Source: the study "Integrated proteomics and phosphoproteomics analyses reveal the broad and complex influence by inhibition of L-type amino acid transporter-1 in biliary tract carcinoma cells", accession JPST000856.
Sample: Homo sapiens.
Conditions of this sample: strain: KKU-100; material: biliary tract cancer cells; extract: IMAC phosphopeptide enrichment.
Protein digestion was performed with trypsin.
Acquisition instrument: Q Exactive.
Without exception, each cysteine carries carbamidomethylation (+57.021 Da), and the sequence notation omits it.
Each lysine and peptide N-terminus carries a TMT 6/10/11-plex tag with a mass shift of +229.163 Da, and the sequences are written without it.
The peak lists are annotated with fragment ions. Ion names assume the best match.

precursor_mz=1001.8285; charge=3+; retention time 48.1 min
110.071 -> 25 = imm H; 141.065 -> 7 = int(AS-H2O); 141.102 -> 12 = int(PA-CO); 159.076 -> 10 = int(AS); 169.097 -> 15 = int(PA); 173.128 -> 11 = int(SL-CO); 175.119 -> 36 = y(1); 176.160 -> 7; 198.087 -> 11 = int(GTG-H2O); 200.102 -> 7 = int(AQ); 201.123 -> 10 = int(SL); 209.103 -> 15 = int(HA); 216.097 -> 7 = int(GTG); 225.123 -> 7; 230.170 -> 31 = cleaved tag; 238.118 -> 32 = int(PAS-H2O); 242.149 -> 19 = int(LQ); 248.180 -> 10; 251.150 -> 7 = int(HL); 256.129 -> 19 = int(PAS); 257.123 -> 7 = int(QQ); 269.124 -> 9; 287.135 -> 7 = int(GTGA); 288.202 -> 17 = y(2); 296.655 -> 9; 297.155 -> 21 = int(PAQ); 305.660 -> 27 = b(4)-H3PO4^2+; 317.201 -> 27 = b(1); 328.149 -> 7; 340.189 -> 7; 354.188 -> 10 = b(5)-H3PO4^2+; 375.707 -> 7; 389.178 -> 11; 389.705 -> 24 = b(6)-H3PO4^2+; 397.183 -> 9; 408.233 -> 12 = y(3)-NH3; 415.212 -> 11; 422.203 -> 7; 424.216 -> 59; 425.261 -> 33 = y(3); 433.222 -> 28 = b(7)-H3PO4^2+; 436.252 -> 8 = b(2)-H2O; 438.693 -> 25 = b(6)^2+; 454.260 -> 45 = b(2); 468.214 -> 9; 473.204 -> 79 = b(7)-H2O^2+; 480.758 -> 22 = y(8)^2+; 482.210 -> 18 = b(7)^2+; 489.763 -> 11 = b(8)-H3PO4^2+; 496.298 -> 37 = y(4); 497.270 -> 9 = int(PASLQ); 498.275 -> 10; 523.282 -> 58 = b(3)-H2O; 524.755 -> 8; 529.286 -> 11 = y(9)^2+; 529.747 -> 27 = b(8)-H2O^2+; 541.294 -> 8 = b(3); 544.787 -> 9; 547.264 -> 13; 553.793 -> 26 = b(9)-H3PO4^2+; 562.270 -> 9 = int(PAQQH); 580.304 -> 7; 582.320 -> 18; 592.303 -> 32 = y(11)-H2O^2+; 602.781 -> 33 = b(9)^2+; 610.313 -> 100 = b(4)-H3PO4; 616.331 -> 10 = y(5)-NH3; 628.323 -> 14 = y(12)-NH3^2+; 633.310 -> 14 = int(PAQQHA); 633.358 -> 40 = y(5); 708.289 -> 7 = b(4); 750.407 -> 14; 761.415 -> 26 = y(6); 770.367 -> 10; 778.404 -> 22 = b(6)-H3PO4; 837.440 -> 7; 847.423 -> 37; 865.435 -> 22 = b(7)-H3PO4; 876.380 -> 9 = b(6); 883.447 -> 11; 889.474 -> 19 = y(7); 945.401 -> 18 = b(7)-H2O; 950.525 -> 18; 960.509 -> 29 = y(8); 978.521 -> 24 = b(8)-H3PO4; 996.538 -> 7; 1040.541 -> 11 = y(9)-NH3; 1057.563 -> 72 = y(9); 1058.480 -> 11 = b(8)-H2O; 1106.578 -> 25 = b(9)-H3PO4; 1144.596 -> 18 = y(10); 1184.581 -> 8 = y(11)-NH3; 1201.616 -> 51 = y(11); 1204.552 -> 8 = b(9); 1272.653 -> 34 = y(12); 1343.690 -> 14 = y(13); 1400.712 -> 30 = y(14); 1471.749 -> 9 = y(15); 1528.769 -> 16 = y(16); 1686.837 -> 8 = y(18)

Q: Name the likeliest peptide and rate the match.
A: SHSS(+79.97)PASLQLGTGAGAAGSPAQQHAHLR (secure, 98%)

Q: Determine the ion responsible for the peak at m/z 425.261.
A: Ion: y(3). m/z: 425.261. Corresponds to the last 3 residues (HLR), charge 1+.

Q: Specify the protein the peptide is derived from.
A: WW domain-containing transcription regulator protein 1 (WWTR1, Q9GZV5), residues 87 to 114.